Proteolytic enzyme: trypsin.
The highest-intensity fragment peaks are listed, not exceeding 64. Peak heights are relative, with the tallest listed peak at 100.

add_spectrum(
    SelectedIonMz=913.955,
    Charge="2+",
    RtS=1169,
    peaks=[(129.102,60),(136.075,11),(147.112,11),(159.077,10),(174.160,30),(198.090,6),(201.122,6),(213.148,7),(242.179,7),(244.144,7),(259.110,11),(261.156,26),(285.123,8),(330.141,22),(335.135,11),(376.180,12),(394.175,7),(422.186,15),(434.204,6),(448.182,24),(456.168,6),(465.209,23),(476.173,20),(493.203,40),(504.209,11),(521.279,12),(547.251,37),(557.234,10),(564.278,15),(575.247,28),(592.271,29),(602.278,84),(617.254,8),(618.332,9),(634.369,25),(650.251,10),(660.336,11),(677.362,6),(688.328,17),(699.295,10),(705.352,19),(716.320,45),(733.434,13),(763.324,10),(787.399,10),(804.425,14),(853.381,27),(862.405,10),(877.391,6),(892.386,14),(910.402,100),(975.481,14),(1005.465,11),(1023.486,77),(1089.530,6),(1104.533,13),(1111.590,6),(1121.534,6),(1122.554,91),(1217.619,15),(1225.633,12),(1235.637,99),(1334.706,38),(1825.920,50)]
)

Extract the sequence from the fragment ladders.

Converting the precursor at m/z 913.955 (2+) to neutral mass gives 1825.895 Da.

With water plus a proton (19.018) as the starting point, the y ladder from the C-terminus reads:
y1 147.112: +128.094 = K
y2 261.156: +114.044 = N
y3 376.180: +115.024 = D
y5 602.278: +226.098 = a gap, perhaps E + P
y6 716.320: +114.042 = N
y7 853.381: +137.061 = H
y8 910.402: +57.021 = G
y9 1023.486: +113.084 = L/I
y10 1122.554: +99.068 = V
y11 1235.637: +113.083 = L/I
y12 1334.706: +99.069 = V
Spacing between the final y ion and MH+: 492.20 = a gap (residues unknown)

For the b series, read from the N-terminus and start from a proton (1.007):
b2 159.077: +158.070 = a gap, perhaps A + S, or G + T
b4 330.141: +171.064 = a gap, perhaps G + N
b5 493.203: +163.062 = Y
b6 592.271: +99.068 = V
b7 705.352: +113.081 = L/I
b8 804.425: +99.073 = V
b(n) 1111.590: +307.165 = a gap (residues unknown)
b(n) 1225.633: +114.043 = N

From these steps alone: <gap 158.070><gap 171.064>YVLVLGHN<gap 226.098>DNK. Leu and Ile weigh the same, so both are written L.

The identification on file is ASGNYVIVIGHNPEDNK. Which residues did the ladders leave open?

158.070 Da is AS, whose residues add up to 158.069.
171.064 Da is GN, whose residues add up to 171.064.
226.098 Da is PE, whose residues add up to 226.095.
Its calculated mass is 1825.896 Da, and the precursor gives 1825.895.

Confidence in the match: almost certain
Annotated peaks:
m/z 129.102: y1-H2O
m/z 136.075: immonium Y
m/z 147.112: y1
m/z 159.077: b2
m/z 198.090: b3-H2O
m/z 261.156: y2
m/z 330.141: b4
m/z 335.135: internal GNY
m/z 376.180: y3
m/z 434.204: internal GNYV
m/z 465.209: a5
m/z 476.173: b5-NH3
m/z 493.203: b5
m/z 564.278: a6
m/z 575.247: b6-NH3
m/z 592.271: b6
m/z 602.278: y5
m/z 677.362: a7
m/z 688.328: b7-NH3
m/z 699.295: y6-NH3
m/z 705.352: b7
m/z 716.320: y6
m/z 787.399: b8-NH3
m/z 804.425: b8
m/z 853.381: y7
m/z 892.386: y8-H2O
m/z 910.402: y8
m/z 1023.486: y9
m/z 1104.533: y10-H2O
m/z 1111.590: b11
m/z 1122.554: y10
m/z 1217.619: y11-H2O
m/z 1225.633: b12
m/z 1235.637: y11
m/z 1334.706: y12